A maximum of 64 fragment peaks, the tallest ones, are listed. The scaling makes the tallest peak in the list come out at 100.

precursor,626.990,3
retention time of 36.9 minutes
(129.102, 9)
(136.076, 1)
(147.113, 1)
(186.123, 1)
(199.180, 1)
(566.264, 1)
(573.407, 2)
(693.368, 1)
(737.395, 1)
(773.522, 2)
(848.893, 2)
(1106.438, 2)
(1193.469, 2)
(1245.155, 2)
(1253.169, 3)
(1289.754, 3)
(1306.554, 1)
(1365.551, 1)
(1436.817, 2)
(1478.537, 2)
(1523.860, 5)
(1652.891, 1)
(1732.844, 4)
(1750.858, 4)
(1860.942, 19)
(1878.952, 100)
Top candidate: [Gln->pyro-Glu]-QDESFTRGSDSLIKGKK [confident]
PTMs: cyclisation to pyroglutamate on the N-terminus; Chemical formula: C80H131N23O29; Observed mass: 1877.948 Da; Order not shown by the fragments: Q1-D2, T6-D10, I13-K16
Marked peaks: [(147.113, "y(1)"), (573.407, "y(5)"), (773.522, "y(7)"), (1289.754, "y(12)"), (1436.817, "y(13)"), (1523.860, "y(14)"), (1652.891, "y(15)"), (1106.438, "b(10)"), (1193.469, "b(11)"), (1306.554, "b(12)"), (1732.844, "b(16)"), (129.102, "y(1)-18"), (1878.952, "p")]

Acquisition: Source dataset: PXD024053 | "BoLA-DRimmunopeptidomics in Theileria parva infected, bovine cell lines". Source species: Bos taurus. Keep in mind that nobody digested this sample with a protease before measuring it.